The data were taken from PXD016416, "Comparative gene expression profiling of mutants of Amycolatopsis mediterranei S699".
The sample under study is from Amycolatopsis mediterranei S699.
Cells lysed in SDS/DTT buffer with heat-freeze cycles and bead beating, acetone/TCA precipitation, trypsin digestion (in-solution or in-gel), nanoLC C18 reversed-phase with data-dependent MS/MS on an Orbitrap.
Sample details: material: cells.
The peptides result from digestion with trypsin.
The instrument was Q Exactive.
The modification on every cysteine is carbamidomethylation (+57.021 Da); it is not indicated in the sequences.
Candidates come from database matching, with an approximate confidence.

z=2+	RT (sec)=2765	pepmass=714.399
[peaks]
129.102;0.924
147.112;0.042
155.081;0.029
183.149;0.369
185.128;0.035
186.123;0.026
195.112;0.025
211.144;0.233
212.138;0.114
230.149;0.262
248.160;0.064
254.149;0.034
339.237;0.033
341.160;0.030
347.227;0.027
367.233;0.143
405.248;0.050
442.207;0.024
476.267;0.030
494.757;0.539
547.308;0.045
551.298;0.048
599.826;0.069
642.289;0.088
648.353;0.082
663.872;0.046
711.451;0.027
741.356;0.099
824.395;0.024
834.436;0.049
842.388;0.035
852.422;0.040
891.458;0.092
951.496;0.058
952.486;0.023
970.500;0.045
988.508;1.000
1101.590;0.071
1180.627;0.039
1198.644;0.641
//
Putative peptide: TKPLPGWTAEVTK [very high]
Modifications: none | Chemical formula: C66H106N16O19 | Intensity explained: 89% | Protein: YncI copper-binding domain-containing protein (RAM_00475, A0A9R0NQ68) | Protein positions: 79-91 | Neutral mass: 1426.783 Da | Order taken from the database: none
Fragment matches: 988.508 (y9), 129.102 (y1-18), 1198.644 (y11), 494.757 (y9^2), 183.149 (internal PL-28), 230.149 (b2), 211.144 (internal PL), 212.138 (b2-18), 891.458 (y8), 642.289 (internal PGWTAE), 648.353 (y6), 1101.590 (y10), 599.826 (y11^2), 248.160 (y2), 834.436 (y7), 551.298 (y10^2), 663.872 (y12^2), 970.500 (y9-18), 547.308 (y5), 147.112 (y1), 1180.627 (b11), 339.237 (internal KPL), 341.160 (internal PGW), 476.267 (y4), 155.081 (internal PG), 347.227 (y3), 442.207 (internal PGWT)